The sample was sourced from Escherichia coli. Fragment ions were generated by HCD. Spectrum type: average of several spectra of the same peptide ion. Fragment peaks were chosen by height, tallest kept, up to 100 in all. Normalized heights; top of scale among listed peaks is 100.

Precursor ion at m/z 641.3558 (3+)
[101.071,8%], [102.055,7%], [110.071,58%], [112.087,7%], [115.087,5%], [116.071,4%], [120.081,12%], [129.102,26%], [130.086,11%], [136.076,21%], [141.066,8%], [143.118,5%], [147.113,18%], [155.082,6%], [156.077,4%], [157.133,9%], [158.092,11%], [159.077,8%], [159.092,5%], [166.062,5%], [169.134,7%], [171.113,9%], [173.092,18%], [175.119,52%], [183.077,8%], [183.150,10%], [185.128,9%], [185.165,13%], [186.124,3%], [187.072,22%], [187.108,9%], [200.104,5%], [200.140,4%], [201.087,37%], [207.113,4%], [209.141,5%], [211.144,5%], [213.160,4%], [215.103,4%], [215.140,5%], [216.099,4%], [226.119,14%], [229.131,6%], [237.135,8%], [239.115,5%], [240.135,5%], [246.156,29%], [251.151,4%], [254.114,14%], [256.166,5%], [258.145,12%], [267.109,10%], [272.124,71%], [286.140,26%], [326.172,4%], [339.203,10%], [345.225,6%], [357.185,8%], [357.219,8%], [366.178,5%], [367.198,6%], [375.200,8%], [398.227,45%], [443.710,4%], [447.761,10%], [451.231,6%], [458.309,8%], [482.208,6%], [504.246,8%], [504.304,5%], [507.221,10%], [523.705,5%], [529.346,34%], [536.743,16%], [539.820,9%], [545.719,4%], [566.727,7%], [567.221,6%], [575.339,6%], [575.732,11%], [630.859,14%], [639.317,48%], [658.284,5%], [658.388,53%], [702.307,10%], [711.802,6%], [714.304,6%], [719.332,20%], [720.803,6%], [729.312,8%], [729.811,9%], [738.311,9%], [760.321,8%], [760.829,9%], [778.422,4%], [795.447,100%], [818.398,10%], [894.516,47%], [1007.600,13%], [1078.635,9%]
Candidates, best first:
* MPSLSKEAALVHEALVAR (0.99)
PTMs: none
Elemental formula: C84H144N24O25S
Intensity explained: 47%
Bond coverage: 11 of 17
Source protein: GTP cyclohydrolase 1 (folE, P0A6T5)
Taxon: Escherichia coli
Order not shown by the fragments: M1-E7
Peak identities:
102.055  imm E
110.071  imm H
112.087  imm R-NH3
158.092  y1-NH3
175.119  y1
229.131  y2-NH3
246.156  y2
254.114  internal EAA-H2O
256.166  internal AAL
272.124  internal EAA
345.225  y3
366.178  internal VHE
398.227  y7++
447.761  y8++
451.231  internal HEAL
458.309  y4
504.304  y9++
529.346  y5
539.820  y10++
575.339  y11++
630.859  y12-H2O++
658.388  y6
778.422  y7-NH3
795.447  y7
894.516  y8
1007.600  y9
1078.635  y10